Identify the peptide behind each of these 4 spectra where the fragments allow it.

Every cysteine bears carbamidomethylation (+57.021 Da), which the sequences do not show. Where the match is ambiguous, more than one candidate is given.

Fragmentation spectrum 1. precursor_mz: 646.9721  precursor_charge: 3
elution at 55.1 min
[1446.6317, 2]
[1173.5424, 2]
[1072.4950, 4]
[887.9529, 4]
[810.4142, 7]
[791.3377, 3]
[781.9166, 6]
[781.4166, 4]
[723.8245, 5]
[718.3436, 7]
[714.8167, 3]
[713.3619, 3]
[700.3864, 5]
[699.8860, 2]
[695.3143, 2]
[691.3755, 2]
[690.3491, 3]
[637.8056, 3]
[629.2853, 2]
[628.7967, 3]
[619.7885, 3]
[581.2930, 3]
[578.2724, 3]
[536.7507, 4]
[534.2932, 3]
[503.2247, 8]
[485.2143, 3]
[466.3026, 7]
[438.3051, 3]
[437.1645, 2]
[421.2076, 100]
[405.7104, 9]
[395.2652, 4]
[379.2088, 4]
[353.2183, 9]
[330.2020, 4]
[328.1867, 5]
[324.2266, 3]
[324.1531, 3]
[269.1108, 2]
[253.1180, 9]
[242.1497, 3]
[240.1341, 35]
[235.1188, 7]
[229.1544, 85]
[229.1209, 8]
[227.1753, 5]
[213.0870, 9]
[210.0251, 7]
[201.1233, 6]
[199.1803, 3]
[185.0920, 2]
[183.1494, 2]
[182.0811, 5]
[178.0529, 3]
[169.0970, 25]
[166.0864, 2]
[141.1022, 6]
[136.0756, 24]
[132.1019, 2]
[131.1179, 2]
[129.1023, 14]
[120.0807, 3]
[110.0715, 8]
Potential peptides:
- LQHMAHPDAATTN[+0.9840]GYTPL (almost certain, 98%)
Ions assigned:
H immonium	110.0715
y1	132.1019
Y immonium	136.0756
y2	229.1544
b2	242.1497
y3	330.2020
b3	379.2088
internal-TN[+0.9840]GY	437.1645
b10²⁺	536.7507
b11-H2O²⁺	578.2724
b12-H2O²⁺	628.7967
b12-NH3²⁺	629.2853
b12²⁺	637.8056
a6	690.3491
b13²⁺	695.3143
b14-H2O²⁺	714.8167
b6	718.3436
b14²⁺	723.8245
b10	1072.4950
b11	1173.5424
b14	1446.6317

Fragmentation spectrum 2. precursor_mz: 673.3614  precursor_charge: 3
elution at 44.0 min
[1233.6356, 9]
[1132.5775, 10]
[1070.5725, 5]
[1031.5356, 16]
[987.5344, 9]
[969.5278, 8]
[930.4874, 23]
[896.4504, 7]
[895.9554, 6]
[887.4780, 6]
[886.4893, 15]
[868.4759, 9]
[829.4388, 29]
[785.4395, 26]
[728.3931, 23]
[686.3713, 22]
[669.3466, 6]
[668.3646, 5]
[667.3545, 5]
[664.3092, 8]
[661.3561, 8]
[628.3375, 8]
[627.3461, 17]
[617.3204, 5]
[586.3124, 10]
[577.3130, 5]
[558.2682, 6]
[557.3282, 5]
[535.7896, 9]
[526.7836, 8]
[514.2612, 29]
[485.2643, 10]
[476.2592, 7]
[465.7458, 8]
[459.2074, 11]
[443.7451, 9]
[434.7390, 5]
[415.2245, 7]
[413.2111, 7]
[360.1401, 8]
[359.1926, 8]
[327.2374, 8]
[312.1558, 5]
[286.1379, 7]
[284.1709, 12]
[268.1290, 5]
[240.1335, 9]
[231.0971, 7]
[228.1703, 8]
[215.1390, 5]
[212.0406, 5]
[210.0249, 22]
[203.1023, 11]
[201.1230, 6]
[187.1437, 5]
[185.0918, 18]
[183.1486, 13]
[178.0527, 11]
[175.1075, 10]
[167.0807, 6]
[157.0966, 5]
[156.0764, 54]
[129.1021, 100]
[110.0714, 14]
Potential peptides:
- KVVTEEVTTTTTTITEKH (almost certain, 99%)
Ions assigned:
H immonium	110.0714
y1	156.0764
internal-TT-CO	175.1075
internal-TT-H2O	185.0918
internal-TI-CO	187.1437
internal-VT	201.1230
internal-TT	203.1023
internal-TI	215.1390
b2	228.1703
internal-TE	231.0971
y2	284.1709
b3	327.2374
internal-TEK	359.1926
internal-TEE	360.1401
y3	413.2111
y7²⁺	415.2245
b8-H2O²⁺	434.7390
b8²⁺	443.7451
internal-VTEE	459.2074
y8²⁺	465.7458
b9-H2O²⁺	485.2643
y4	514.2612
b10-H2O²⁺	535.7896
b5	557.3282
b11-H2O²⁺	586.3124
y11²⁺	617.3204
y5	627.3461
p-H2O³⁺	667.3545
b6-H2O	668.3646
b6-NH3	669.3466
b6	686.3713
y6	728.3931
b7	785.4395
y7	829.4388
b8-H2O	868.4759
b8	886.4893
y16²⁺	895.9554
y16²⁺ M+1	896.4504
y8	930.4874
b9-H2O	969.5278
b9	987.5344
y9	1031.5356
b10-H2O	1070.5725
y10	1132.5775
y11	1233.6356

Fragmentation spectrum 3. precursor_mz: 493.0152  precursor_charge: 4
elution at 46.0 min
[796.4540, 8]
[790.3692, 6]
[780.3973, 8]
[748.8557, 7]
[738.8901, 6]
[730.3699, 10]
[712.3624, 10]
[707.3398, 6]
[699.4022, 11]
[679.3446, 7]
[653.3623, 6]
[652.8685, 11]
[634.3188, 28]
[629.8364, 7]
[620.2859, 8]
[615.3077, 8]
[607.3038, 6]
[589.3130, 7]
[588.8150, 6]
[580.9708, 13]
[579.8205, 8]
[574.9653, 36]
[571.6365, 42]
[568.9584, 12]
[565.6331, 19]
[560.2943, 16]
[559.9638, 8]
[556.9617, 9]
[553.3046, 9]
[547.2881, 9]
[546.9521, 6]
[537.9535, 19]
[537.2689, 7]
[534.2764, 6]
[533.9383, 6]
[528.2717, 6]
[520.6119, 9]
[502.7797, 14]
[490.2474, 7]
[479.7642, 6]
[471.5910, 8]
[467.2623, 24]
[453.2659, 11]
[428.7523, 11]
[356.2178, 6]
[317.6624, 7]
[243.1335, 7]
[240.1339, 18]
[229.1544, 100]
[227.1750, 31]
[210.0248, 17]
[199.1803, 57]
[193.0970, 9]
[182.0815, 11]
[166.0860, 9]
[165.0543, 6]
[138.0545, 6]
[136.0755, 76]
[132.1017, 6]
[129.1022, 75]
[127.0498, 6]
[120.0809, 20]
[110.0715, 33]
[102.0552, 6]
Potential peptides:
- LLEKGASPHATAKN[+0.9840]GYTPL (more likely than not, 80%)
Ions assigned:
E immonium	102.0552
H immonium	110.0715
y1	132.1017
Y immonium	136.0755
a2	199.1803
b2	227.1750
y2	229.1544
internal-LE	243.1335
b3	356.2178
b9²⁺	467.2623
b10²⁺	502.7797
b16³⁺	547.2881
b11²⁺	553.3046
b12-H2O²⁺	579.8205
b17³⁺	580.9708
b12²⁺	588.8150
b12²⁺ M+1	589.3130
b13²⁺	652.8685
y13²⁺	679.3446
b7	699.4022
b15²⁺	738.8901
b8	796.4540

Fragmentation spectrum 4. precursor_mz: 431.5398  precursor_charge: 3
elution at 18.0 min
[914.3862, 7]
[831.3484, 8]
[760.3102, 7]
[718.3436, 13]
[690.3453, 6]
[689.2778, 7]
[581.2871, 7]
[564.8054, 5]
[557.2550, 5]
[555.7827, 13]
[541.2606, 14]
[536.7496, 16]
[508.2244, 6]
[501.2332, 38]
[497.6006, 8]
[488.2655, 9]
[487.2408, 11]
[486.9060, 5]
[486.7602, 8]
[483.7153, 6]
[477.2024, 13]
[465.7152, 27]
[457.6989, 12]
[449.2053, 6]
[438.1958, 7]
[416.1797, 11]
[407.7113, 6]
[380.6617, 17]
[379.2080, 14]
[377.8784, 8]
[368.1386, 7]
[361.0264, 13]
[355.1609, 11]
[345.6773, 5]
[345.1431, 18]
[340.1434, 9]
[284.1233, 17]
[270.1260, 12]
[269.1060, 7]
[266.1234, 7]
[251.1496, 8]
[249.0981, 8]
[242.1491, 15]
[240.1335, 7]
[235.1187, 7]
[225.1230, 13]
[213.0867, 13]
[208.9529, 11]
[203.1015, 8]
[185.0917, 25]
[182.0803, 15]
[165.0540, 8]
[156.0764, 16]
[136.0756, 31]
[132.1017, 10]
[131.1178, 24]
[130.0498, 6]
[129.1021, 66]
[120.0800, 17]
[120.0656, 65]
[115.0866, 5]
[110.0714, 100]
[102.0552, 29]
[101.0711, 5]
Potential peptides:
- LQHMAHPDAATT (almost certain, 99%)
Ions assigned:
Q immonium	101.0711
y1-H2O	102.0552
H immonium	110.0714
y1	120.0656
y2-H2O	203.1015
b2-NH3	225.1230
b2	242.1491
internal-PDA	284.1233
internal-HMA	340.1434
internal-PDAA	355.1609
b3	379.2080
y9²⁺	457.6989
b8²⁺	465.7152
internal-HMAH	477.2024
b9²⁺	501.2332
b10²⁺	536.7496
y6-H2O	557.2550
b5	581.2871
a6	690.3453
b6	718.3436

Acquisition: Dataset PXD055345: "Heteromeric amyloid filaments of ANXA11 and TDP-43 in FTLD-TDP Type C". The sample analysed here came from Homo sapiens. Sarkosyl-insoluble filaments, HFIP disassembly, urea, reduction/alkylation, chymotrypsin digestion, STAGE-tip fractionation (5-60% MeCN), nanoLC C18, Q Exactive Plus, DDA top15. The sample was digested using chymotrypsin. Fragmentation by HCD; spectra measured on Q Exactive Plus.